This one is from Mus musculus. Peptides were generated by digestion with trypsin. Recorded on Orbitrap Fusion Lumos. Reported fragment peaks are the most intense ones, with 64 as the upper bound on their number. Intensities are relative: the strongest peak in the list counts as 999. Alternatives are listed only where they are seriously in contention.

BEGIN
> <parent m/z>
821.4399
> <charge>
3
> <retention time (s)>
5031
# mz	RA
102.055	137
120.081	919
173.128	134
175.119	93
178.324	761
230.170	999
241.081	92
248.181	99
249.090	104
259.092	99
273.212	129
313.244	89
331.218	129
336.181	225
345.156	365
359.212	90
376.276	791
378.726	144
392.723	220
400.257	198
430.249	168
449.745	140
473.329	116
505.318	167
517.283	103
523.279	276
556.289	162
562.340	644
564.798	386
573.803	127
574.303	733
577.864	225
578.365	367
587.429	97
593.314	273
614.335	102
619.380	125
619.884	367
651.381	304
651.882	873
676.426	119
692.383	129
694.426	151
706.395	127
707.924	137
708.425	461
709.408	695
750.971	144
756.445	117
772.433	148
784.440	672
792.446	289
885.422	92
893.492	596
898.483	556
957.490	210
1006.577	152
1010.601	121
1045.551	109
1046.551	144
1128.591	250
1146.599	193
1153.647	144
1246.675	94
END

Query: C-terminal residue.
The residue is lysine (K).

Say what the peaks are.
102.055  imm(E)
120.081  imm(F)
230.170  cleaved tag
331.218  a1
359.212  b1
376.276  y1
430.249  b2
505.318  y2
517.283  b3
556.289  b4-H2O
562.340  y3
574.303  b4
692.383  y4-NH3
709.408  y4
756.445  a6
784.440  b6
792.446  y5-CH4SO
893.492  y6-CH4SO
898.483  b7
957.490  y6
1006.577  y7-CH4SO
1045.551  b8
1128.591  b9-H2O
1146.599  b9
1153.647  y8-CH4SO

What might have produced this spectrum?
1. (tmt)-EASGPINFTVFLTM(ox)FGEK(tmt)	99%

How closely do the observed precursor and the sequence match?
The mass error is +0.4 ppm, as the calculated m/z is 821.4396.

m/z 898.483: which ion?
The m/z 898.483 peak is b7, meaning the first 7 residues (EASGPIN), charge 1+.